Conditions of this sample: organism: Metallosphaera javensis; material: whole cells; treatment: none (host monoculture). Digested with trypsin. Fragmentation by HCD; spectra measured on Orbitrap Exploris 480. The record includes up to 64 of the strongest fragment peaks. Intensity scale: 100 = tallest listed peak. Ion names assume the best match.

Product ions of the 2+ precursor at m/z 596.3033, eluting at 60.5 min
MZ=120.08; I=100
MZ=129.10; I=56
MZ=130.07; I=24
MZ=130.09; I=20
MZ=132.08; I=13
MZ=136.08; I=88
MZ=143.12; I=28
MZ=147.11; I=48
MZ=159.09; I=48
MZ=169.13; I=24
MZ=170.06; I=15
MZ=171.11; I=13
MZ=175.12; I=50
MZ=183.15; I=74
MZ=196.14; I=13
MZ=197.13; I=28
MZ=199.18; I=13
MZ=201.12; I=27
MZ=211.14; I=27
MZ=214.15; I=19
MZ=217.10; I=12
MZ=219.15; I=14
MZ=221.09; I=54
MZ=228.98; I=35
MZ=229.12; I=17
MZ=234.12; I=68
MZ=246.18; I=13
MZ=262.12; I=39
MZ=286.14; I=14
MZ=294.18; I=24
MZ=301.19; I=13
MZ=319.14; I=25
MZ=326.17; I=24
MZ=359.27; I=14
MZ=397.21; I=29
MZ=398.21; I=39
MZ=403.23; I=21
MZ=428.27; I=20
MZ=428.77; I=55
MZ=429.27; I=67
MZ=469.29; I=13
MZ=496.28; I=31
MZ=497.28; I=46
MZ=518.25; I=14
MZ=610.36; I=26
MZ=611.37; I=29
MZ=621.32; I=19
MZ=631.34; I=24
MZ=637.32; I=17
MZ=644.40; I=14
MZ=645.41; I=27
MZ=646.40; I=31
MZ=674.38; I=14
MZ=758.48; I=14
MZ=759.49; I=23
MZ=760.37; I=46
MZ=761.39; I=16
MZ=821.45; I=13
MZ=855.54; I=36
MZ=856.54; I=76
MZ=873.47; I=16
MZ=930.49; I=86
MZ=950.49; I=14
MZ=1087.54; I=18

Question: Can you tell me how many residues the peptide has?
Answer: Its length is 10 residues.

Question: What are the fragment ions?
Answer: y1 +R (175.12) | y3 +LD (403.23) | y4 +D (518.25) | y5 +I (631.34) | y7 +IE (873.47) | y8 +G (930.49) | b2 +NF (262.12) | b3 +G (319.14) | a2 (234.12) | F immonium (120.08)

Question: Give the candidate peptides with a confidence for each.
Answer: NFGIEIDLDR
Chance of being right: 0.99

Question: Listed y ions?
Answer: y1, y3, y4, y5, y7 and y8.

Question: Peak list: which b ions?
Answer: b2 and b3.

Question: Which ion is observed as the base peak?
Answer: m/z 120.08, ion F immonium, the immonium ion of phenylalanine.

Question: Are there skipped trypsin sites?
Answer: No missed cleavages.